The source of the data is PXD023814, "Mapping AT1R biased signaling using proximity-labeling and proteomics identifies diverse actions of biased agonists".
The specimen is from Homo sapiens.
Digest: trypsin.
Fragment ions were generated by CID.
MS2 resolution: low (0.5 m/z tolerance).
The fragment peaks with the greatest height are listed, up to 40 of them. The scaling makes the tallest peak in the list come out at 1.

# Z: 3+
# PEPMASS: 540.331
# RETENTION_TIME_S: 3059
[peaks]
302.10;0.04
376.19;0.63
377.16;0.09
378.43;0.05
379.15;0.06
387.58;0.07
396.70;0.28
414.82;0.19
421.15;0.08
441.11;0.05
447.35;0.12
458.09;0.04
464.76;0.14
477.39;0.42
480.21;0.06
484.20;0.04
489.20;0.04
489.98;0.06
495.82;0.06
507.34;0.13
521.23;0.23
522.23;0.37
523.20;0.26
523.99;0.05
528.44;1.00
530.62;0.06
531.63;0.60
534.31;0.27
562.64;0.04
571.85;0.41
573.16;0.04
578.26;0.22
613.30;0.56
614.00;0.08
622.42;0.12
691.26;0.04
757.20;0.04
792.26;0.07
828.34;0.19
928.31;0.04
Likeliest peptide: [TMT6plex]-NTQLLELTTK[TMT6plex] (99%)
Theoretical neutral mass: 1617.9707 Da
Matched intensity: 44%
Source protein: Phospholipid-transporting ATPase IH (ATP11A, P98196)
Measured neutral mass: 1617.971 Da
Residues the ladder does not order: N1-Q3, L4-E6
Assignments: 376.19 y_1; 613.30 b_9-H2O^2; 477.39 y_2; 571.85 b_8^2; 534.31 prec-H2O^3; 521.23 b_7^2; 578.26 y_3; 464.76 b_6^2; 622.42 b_9^2; 377.16 y_1 isotope; 691.26 y_4; 928.31 b_6; 573.16 b_3